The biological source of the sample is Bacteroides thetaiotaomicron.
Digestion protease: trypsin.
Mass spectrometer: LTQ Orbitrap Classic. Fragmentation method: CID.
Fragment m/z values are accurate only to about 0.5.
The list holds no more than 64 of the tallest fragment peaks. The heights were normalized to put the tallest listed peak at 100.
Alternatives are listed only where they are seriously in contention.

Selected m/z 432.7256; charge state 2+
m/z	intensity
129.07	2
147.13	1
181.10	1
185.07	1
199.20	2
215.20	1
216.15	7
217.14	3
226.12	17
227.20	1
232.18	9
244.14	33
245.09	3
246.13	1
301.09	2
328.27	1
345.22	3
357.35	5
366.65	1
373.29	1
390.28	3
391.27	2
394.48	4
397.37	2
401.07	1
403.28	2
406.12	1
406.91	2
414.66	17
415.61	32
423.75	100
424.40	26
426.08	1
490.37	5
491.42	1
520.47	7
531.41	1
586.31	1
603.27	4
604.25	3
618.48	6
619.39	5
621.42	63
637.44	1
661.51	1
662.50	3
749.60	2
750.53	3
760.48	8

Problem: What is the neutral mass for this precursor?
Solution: 863.437 Da, which is the difference m/z − 1.00728 multiplied by 2.

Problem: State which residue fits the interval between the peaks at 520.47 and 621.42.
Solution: The residue mass of threonine (T) is 101.05, which matches the gap of 100.95.

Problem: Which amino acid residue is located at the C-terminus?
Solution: Residue: lysine (K).

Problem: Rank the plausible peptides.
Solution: NETYLPK - 99%

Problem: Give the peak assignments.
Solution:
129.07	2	?
147.13	1	?
181.10	1	?
185.07	1	?
199.20	2	?
215.20	1	?
216.15	7	a2
217.14	3	?
226.12	17	b2-H2O
227.20	1	?
232.18	9	?
244.14	33	b2
245.09	3	?
246.13	1	?
301.09	2	?
328.27	1	?
345.22	3	b3
357.35	5	y3
366.65	1	?
373.29	1	?
390.28	3	?
391.27	2	?
394.48	4	?
397.37	2	?
401.07	1	?
403.28	2	?
406.12	1	?
406.91	2	?
414.66	17	?
415.61	32	?
423.75	100	precursor-H2O++
424.40	26	?
426.08	1	?
490.37	5	b4-H2O
491.42	1	b4-H2O isotope
520.47	7	y4
531.41	1	?
586.31	1	?
603.27	4	b5-H2O
604.25	3	?
618.48	6	?
619.39	5	?
621.42	63	y5
637.44	1	?
661.51	1	?
662.50	3	?
749.60	2	?
750.53	3	y6
760.48	8	?

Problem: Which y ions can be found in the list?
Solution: y3, y4, y5 and y6.